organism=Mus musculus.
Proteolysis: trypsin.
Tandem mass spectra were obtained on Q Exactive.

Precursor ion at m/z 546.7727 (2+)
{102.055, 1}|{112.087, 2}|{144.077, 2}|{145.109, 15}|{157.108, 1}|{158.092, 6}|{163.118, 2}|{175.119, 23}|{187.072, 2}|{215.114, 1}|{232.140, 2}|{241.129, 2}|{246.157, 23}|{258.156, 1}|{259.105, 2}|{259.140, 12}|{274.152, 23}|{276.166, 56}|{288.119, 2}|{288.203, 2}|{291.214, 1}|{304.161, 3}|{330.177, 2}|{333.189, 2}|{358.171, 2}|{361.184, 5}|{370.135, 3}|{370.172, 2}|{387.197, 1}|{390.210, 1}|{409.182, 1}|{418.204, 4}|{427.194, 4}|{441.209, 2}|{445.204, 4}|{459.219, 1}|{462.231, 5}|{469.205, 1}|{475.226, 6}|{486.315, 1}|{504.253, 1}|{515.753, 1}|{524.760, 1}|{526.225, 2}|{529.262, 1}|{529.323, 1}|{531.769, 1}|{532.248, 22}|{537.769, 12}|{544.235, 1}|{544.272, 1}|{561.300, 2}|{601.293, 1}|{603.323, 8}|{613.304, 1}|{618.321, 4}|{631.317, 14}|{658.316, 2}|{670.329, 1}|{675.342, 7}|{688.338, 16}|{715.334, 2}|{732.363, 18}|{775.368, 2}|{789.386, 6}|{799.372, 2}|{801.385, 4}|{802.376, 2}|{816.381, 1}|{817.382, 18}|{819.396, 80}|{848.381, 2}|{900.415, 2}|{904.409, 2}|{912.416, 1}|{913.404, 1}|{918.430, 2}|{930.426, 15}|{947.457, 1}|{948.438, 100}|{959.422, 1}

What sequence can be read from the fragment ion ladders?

Neutral precursor mass: 1091.531 Da, from m/z 546.7727 at charge 2+.

Starting from water plus a proton (19.018), the y series reads from the C-terminus:
y1 175.119: +156.101 = R
y2 276.166: +101.047 = T
y 462.231: +186.065 = a gap consistent with W, or A + D, or E + G
y 561.300: +99.069 = V
y 618.321: +57.021 = G
y 675.342: +57.021 = G
y 732.363: +57.021 = G
y 819.396: +87.033 = S
Between the last y ion and the whole peptide (MH+): 273.14 = E with the terminal +144.10

b series, reading in from the N-terminus, initial value a proton (1.007):
b1 274.152: +273.145 = E with the terminal +144.10
b2 361.184: +87.032 = S
b3 418.204: +57.020 = G
b4 475.226: +57.022 = G
b5 532.248: +57.022 = G
b6 631.317: +99.069 = V
b7 688.338: +57.021 = G
b8 817.382: +129.044 = E
b9 918.430: +101.048 = T
Whole peptide (MH+, less water) minus the last b ion: 156.10 = R

Record: peptide (+144.10)-ESGGGVGETR, matched; mass 1091.533 Da, calculated.

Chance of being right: 0.99
Marked peaks: [(175.12, "y1"), (276.17, "y2"), (462.23, "y4"), (561.30, "y5"), (618.32, "y6"), (675.34, "y7"), (732.36, "y8"), (819.40, "y9"), (274.15, "b1"), (361.18, "b2"), (418.20, "b3"), (475.23, "b4"), (532.25, "b5"), (631.32, "b6"), (688.34, "b7"), (817.38, "b8"), (918.43, "b9"), (157.11, "y1-H2O"), (158.09, "y1-NH3"), (258.16, "y2-H2O"), (259.14, "y2-NH3"), (387.20, "y3-H2O"), (445.20, "y4-NH3"), (544.27, "y5-NH3"), (601.29, "y6-NH3"), (658.32, "y7-NH3"), (715.33, "y8-NH3"), (358.17, "y8-NH3^2"), (801.39, "y9-H2O"), (802.38, "y9-NH3"), (613.30, "b6-H2O"), (670.33, "b7-H2O"), (799.37, "b8-H2O"), (900.42, "b9-H2O"), (246.16, "a1"), (333.19, "a2"), (390.21, "a3"), (504.25, "a5"), (603.32, "a6"), (789.39, "a8"), (537.77, "prec-H2O^2"), (187.07, "int(GE)"), (259.11, "int(SGGG)"), (288.12, "int(GET)"), (102.06, "immonium E"), (112.09, "immonium R-NH3"), (145.11, "whole tag")]